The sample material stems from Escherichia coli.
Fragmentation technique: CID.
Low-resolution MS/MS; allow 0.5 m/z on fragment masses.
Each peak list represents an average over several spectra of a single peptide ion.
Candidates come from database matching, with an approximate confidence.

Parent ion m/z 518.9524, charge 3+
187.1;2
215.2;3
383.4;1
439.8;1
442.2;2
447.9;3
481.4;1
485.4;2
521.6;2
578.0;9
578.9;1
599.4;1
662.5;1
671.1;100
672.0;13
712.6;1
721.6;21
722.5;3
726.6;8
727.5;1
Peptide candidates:
- ITWLYAAHNPQLK (99%)
Mods: none | Chemical formula: C74H111N19O18 | Monoisotopic mass: 1553.8354 Da | Bond coverage: 3 of 12 | Protein match: Putative carboxymethylenebutenolidase (ysgA, P56262) | Residues: 152-164 | Protein's organism: Escherichia coli | Residues the ladder does not order: L4-K13
Labelled peaks: y11^2 (671.1), y12^2 (721.6), y10^2 (578.0), y11^3 (447.9), b2 (215.2)